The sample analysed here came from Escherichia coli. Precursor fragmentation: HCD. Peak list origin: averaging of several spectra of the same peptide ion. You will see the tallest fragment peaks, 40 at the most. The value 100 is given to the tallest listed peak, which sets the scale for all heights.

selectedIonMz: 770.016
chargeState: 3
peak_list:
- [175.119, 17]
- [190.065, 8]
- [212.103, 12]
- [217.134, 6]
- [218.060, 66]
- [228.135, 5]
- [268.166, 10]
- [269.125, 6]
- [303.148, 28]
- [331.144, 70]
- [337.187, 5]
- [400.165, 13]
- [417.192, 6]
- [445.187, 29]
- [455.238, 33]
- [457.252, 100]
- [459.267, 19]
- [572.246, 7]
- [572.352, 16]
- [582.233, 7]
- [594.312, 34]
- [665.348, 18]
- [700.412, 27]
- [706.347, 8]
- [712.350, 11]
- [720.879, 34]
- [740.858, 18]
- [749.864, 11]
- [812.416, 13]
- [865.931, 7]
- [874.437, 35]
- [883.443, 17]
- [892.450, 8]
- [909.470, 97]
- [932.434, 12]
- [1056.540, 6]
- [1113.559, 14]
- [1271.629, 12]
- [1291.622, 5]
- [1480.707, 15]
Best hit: C[+57.0215]GINPGLSS[+79.9663]AGTGFPFAHPANR
Conf.: 0.80
Close rivals: C[+57.0215]GINPGLS[+79.9663]SAGTGFPFAHPANR (prob. 0.10); C[+57.0215]GINPGLSSAGT[+79.9663]GFPFAHPANR (prob. 0.05)
The fragments leave the site open.
Fragment matches under the best match: {"y1": 175.119, "a2": 190.065, "internal-NP": 212.103, "b2": 218.060, "internal-IN": 228.135, "internal-PGL": 268.166, "internal-NPG": 269.125, "a3": 303.148, "b3": 331.144, "a4": 417.192, "b4": 445.187, "y8^2": 455.238, "y4": 457.252, "b6-17": 582.233, "y5": 594.312, "y6": 665.348, "y14-98^2": 706.347, "b7": 712.350, "y15-98^2": 749.864, "y7": 812.416, "y18-98^2": 883.443, "y8-17": 892.450, "y8": 909.470, "y18^2": 932.434, "y9": 1056.540, "y10": 1113.559, "y12": 1271.629}